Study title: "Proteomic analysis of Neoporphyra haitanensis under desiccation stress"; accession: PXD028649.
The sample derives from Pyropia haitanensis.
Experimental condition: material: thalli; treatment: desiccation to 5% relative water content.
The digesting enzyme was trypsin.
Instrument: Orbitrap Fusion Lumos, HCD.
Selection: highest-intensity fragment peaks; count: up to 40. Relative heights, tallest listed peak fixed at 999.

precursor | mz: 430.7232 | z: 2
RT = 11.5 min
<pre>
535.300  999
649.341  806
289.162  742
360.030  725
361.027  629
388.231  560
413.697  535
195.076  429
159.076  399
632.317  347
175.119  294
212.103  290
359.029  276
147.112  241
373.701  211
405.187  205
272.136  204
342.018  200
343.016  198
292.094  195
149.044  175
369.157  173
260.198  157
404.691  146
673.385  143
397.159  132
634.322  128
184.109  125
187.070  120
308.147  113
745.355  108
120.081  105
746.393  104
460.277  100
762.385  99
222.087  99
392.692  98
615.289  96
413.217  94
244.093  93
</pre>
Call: NPNFVNR
Confidence: 99%
Not ruled out: none
Modifications: none; Elemental formula: C37H57N13O11; Mass error: +2.1 ppm; Protein: Uncharacterized protein (I4F81_011448, A0ACC3CFC2); Location: 121-127; Measured neutral mass: 859.432 Da; Stretches of unproven order: none
Ion assignments:
120.081	immonium F
175.119	y1
184.109	a2
195.076	b2-NH3
212.103	b2
272.136	y2-NH3
289.162	y2
373.701	y6++
388.231	y3
535.300	y4
632.317	y5-NH3
649.341	y5
746.393	y6